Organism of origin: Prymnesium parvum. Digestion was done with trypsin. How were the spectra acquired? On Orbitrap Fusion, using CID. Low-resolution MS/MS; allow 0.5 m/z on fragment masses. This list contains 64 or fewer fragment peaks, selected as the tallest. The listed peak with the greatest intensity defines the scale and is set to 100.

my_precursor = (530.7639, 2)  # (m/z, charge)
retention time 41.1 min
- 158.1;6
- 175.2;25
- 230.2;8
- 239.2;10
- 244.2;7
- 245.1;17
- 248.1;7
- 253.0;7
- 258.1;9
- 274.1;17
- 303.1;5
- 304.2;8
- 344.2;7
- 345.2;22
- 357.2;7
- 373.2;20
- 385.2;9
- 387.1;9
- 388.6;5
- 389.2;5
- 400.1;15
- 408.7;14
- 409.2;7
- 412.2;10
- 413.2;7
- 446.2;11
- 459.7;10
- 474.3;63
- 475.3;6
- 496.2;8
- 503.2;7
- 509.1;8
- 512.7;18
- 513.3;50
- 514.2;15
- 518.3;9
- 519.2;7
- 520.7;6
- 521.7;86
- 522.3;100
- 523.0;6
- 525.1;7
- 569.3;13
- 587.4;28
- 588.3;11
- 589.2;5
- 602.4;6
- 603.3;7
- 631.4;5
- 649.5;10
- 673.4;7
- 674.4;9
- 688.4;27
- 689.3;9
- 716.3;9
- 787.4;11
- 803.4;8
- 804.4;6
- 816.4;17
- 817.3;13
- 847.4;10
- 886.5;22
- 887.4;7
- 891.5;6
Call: DEQTLEAVR
Probability: 99%
Modified residues: none; Chemical formula: C43H73N13O18; Calculated mass: 1059.5197 Da; Precursor mass error: -6.0 ppm; Explained intensity: 48%; From protein: Xaa-Pro aminopeptidase (AB1Y20_007857, A0AB34IUY1); Residues: 338-346; Species: Prymnesium parvum
Fragment ions:
mz,ion
175.2,y_1
274.1,y_2
474.3,y_4
587.4,y_5
688.4,y_6
816.4,y_7
408.7,y_7^2
245.1,b_2
373.2,b_3
716.3,b_6
787.4,b_7
886.5,b_8
158.1,y_1-17
569.3,b_5-18
446.2,a_4
345.2,y_3 or a_3
521.7,prec-18^2
475.3,y_4+i
588.3,y_5+i
689.3,y_6+i
887.4,b_8+i